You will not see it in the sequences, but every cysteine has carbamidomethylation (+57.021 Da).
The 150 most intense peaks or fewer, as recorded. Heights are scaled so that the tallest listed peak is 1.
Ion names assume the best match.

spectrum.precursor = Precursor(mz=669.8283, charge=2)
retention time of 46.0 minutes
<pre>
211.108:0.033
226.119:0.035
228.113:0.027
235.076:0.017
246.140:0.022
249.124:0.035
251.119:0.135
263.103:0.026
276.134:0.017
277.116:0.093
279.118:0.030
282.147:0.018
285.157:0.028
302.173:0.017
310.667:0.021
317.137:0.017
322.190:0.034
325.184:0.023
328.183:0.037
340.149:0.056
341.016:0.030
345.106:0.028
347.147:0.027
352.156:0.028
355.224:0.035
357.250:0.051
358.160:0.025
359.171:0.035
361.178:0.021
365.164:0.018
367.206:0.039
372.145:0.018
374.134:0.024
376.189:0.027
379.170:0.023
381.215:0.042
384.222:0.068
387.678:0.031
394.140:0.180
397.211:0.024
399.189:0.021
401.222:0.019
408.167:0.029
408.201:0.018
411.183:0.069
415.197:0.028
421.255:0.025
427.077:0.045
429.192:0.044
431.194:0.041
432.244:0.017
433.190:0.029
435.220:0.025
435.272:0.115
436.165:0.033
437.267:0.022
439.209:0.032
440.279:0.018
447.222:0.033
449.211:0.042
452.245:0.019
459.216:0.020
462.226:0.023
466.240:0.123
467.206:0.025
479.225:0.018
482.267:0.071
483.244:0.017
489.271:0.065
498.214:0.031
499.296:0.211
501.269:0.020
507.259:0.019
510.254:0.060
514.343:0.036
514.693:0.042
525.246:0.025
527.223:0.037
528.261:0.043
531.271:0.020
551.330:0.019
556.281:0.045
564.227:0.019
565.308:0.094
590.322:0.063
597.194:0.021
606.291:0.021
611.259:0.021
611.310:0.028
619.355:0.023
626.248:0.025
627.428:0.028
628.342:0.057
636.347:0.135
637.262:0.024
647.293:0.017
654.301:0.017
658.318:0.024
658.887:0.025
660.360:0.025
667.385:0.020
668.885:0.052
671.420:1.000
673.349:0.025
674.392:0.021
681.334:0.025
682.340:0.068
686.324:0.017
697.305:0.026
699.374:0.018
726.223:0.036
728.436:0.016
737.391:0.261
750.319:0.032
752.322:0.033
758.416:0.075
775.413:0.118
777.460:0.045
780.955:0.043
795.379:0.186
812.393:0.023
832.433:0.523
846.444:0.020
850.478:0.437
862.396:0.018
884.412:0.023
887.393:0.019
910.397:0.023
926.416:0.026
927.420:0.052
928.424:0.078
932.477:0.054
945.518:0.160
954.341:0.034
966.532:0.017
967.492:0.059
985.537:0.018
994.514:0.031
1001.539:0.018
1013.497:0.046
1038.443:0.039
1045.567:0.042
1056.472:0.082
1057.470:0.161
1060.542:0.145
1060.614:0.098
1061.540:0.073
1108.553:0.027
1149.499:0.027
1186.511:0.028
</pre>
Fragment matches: [(499.296, "y4"), (628.342, "y5 +E"), (775.413, "y6 +F"), (832.433, "y7 +G"), (945.518, "y8 +L"), (1060.542, "y9 +D"), (279.118, "b2 +MF"), (394.140, "b3 +D"), (482.267, "y4-NH3"), (611.310, "y5-NH3"), (408.201, "y7-NH3²⁺"), (251.119, "a2"), (376.189, "internal-FDL"), (431.194, "internal-GFEP"), (447.222, "internal-LGFE"), (1061.540, "y9 isotope")]
Possible identities:
* MFDLGFEPQVR: confident, 99%
Modifications: none
Share of listed intensity explained: 22%
Cleavages seen: 6 of 10
Residues whose order the peaks leave open: M1-F2, P8-R11

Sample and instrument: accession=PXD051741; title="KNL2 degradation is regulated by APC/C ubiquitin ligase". Derived from Arabidopsis thaliana. The sample: extract: IgG bead affinity purification, in-gel tryptic digest. Protein cleavage by trypsin. The data come from maXis.